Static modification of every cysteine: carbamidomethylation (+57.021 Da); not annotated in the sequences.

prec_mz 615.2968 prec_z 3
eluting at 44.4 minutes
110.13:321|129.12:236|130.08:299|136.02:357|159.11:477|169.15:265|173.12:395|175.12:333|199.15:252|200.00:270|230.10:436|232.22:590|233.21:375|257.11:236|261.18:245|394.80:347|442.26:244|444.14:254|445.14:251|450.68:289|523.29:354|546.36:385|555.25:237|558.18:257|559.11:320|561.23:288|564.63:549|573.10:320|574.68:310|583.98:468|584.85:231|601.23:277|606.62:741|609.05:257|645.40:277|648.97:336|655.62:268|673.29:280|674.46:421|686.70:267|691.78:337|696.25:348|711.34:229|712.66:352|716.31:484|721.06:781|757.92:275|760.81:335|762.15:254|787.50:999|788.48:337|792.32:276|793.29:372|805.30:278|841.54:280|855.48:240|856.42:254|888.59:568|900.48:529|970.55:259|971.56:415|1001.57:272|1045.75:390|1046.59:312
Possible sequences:
1. AQGM[+15.9949]PESGVALAEGFHAR (99%)
PTMs: oxidation on M4
Molecular formula: C78H122N24O26S
Share of listed intensity explained: 27%
Bonds covered: 8 of 17
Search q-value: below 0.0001
Peak identities: 787.50 y7; 721.06 y14²⁺; 564.63 y11²⁺ or b12²⁺; 900.48 y8; 716.31 y6; 971.56 y9; 788.48 y7+i; 648.97 b14-H2O²⁺; 175.12 y1; 110.13 Imm-H; 450.68 y8²⁺; 200.00 b2; 855.48 b9-H2O; 257.11 b3

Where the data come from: The proteins underwent trypsin digestion. The peptides were measured on Orbitrap Eclipse. MS2 resolution: low (0.5 m/z tolerance).